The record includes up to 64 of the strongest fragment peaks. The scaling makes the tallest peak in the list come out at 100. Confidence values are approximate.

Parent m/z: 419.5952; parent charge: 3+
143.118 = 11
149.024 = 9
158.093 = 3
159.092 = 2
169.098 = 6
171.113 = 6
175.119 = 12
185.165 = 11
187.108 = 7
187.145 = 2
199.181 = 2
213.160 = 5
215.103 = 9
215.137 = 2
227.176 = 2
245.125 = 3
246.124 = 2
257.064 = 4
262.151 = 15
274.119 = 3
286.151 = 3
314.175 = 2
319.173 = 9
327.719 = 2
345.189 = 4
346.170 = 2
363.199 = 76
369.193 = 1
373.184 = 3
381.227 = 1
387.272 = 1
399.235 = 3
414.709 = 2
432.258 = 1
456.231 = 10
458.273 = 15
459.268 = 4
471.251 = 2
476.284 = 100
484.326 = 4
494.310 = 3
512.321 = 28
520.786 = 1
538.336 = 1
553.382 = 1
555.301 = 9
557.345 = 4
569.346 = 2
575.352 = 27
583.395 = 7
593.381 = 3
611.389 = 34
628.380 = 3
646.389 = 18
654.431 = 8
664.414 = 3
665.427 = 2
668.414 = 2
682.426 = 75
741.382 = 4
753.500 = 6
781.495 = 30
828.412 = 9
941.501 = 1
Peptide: ERLLVAVLTSR
How sure: 99%
Next best: -
Modified residues: none
Molecular formula: C55H101N17O16
Error: +2.0 ppm
Intensity explained: 83%
Protein: Chondroitin sulfate glucuronyltransferase (CHPF2, Q9P2E5)
Residues: 100-110
Peak identities: 476.284 = y4 | 363.199 = y3 | 682.426 = b6 | 611.389 = b5 | 781.495 = b7 | 512.321 = b4 | 575.352 = y5 | 646.389 = y6 | 458.273 = y4-H2O | 262.151 = y2 | 175.119 = y1 | 185.165 = int. LV-CO | 143.118 = int. VA-CO | 654.431 = a6 | 583.395 = a5 | 171.113 = int. VA | 753.500 = a7 | 213.160 = int. LV | 557.345 = y5-H2O | 484.326 = a4 | 345.189 = y3-H2O | 245.125 = y2-NH3 | 399.235 = b3 | 628.380 = y6-H2O | 664.414 = b6-H2O | 286.151 = b2 | 158.093 = y1-NH3 | 593.381 = b5-H2O | 494.310 = b4-H2O | 346.170 = y3-NH3 | 215.137 = int. LT | 187.145 = int. LT-CO | 199.181 = int. LL-CO | 227.176 = int. LL | 381.227 = b3-H2O
Likely also present: VDVLSWVHGSR (3+), giving 215.103 = b2 | 319.173 = y3 | 456.231 = y4 | 555.301 = y5 | 741.382 = y6 | 828.412 = y7 | 941.501 = y8

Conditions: Taxonomy: Homo sapiens. Proteins were proteolysed with trypsin. Precursors were fragmented using HCD.